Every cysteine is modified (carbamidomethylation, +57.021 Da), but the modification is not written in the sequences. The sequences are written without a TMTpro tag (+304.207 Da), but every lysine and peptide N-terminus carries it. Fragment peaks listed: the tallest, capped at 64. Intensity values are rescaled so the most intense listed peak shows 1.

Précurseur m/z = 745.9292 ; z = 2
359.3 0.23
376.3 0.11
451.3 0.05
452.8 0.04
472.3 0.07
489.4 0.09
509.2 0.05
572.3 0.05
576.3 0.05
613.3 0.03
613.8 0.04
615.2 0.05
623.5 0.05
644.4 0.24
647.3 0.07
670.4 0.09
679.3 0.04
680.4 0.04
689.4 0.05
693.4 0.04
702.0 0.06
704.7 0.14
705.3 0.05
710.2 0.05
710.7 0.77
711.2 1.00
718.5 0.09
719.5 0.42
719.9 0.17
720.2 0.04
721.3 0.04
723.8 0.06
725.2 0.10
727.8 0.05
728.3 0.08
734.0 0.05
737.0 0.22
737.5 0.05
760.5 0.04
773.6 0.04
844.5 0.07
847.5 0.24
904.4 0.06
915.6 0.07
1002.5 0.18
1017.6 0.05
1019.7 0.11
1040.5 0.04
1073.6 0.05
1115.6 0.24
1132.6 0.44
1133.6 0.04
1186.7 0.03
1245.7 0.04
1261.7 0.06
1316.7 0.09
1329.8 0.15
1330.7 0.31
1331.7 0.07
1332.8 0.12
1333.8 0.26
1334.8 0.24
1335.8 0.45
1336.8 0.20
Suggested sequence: ALSAAEGLDLAR (99%)
Mods: only the fixed ones | Monoisotopic mass: 1489.8425 Da | Precursor mass error: +0.9 ppm | Bond coverage: 11 of 11 | Protein match: Phosphoserine phosphatase (KY5_4537c, A0A291QDM8) | Species: Streptomyces formicae | Neutral mass: 1489.844 Da
Annotation: {"359.3": "y3", "376.3": "b1", "489.4": "b2", "576.3": "b3", "644.4": "y6", "647.3": "b4", "718.5": "b5", "737.0": "precursor-H2O^2", "844.5": "y8", "847.5": "b6", "904.4": "b7", "915.6": "y9", "1002.5": "y10", "1017.6": "b8", "1115.6": "y11", "1132.6": "b9", "1133.6": "b9 13C", "1245.7": "b10", "1316.7": "b11"}

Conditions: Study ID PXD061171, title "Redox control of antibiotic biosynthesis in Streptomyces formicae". In terms of species, the sample is from Streptomyces formicae. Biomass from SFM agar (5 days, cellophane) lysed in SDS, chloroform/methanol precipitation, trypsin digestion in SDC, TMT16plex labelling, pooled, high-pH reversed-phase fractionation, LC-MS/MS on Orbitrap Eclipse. Recorded for this sample: material: whole-cell biomass; medium: SFM agar; time: 5 days growth. Digest: trypsin. Instrument: Orbitrap Eclipse; fragmentation: CID. Fragment m/z values are accurate only to about 0.5.